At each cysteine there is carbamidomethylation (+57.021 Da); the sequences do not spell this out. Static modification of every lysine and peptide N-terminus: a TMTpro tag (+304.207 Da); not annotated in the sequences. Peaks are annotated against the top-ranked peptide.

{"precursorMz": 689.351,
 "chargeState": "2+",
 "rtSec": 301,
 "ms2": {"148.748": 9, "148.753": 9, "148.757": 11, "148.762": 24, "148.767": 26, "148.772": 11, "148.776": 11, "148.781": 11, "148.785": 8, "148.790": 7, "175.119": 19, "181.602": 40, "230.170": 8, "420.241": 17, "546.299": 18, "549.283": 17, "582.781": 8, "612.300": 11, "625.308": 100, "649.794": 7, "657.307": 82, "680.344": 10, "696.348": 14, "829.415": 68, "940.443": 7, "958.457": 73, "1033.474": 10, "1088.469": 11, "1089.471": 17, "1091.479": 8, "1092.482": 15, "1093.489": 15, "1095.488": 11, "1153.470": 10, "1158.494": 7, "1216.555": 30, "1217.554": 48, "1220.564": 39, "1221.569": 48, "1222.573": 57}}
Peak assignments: y1 175.119, b1 420.241, y6 546.299, b2 549.283, p-H2O 2+ 680.344, y9 829.415, y10-H2O 940.443, y10 958.457, b8 1033.474
Putative peptide: DEPGEGSGVAR
Reliability: 99%
PTMs: only the fixed ones
Chemical formula: C50[13C]7H93N15[15N]2O22
Monoisotopic mass: 1376.6857 Da
Explained intensity: 25%
Backbone bonds with an ion: 5 of 10
Species: Mus musculus
Residues the ladder does not order: P3-E5, G6-G8, V9-A10

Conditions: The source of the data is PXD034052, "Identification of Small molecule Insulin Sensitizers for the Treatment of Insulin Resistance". Sampled organism(s): Mus musculus. Recorded for this sample: multiplex: pooled TMTpro-16plex channels of mixed experimental conditions. For digestion, trypsin was used. The fragmentation method was HCD, and the measurements were made on Orbitrap Eclipse.